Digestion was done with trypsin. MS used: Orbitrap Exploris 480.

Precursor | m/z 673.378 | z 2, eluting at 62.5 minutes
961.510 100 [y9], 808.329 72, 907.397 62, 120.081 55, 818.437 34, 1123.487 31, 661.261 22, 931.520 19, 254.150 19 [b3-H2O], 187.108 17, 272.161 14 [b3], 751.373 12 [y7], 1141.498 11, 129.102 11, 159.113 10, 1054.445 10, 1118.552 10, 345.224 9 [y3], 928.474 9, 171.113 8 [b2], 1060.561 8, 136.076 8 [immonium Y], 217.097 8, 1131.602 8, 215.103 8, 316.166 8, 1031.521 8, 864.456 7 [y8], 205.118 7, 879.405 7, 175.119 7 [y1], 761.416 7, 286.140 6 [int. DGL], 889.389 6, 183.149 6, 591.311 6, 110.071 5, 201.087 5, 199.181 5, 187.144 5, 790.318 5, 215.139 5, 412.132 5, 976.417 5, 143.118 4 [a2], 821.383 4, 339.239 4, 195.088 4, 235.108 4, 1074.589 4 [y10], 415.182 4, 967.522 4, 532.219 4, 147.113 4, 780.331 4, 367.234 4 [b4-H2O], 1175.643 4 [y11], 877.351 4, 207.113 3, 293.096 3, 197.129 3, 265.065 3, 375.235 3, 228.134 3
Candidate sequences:
* VATIPLGYADGLR, 99%
Mods: none
Chemical formula: C61H100N16O18
Share of listed intensity explained: 27%
Backbone bonds with an ion: 7 of 12
Observed mass: 1344.741 Da
Order taken from the database: V1-A2, G7-D10, G11-L12